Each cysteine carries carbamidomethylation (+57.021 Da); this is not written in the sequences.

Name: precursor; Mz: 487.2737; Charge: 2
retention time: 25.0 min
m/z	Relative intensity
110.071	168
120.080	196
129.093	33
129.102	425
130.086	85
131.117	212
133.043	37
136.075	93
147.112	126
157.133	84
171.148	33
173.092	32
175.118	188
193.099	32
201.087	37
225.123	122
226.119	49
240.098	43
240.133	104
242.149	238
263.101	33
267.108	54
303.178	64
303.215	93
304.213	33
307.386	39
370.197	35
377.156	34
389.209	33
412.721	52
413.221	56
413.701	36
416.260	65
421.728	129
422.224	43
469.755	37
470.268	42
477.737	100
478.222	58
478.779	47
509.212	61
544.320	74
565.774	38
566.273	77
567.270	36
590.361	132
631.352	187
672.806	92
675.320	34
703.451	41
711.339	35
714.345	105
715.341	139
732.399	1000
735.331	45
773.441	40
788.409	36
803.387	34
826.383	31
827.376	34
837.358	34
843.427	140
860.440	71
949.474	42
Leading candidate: LQTSQLQR - 0.99
Modifications: none | Monoisotopic mass: 972.5352 Da | Precursor mass error: -2.5 ppm | Explained intensity: 37% | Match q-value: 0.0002 | Source protein: Trafficking protein particle complex subunit 13 (TRAPPC13, A5PLN9) | Position in protein: 291-298 | Species: Homo sapiens | Precursor neutral mass: 972.533 Da | Residues the ladder does not order: L1-Q2
Assigned peaks:
| m/z | ion |
|---|---|
| 175.118 | y1 |
| 303.178 | y2 |
| 416.260 | y3 |
| 544.320 | y4 |
| 631.352 | y5 |
| 732.399 | y6 |
| 242.149 | b2 |
| 843.427 | y7-NH3 |
| 421.728 | y7-H2O++ |
| 225.123 | b2-NH3 |

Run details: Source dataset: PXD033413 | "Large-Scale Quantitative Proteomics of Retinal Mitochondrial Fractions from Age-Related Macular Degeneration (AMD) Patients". Species of origin: Homo sapiens. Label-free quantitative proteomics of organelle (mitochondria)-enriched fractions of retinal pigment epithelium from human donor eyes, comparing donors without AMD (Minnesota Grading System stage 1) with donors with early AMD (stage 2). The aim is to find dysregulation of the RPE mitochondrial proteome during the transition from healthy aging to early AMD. Experimental condition: material: retinal pigment epithelium, organelle-enriched fraction; clinical group: early AMD (Minnesota Grading System stage 2). Protease used: trypsin. The instrument was Orbitrap Fusion Lumos.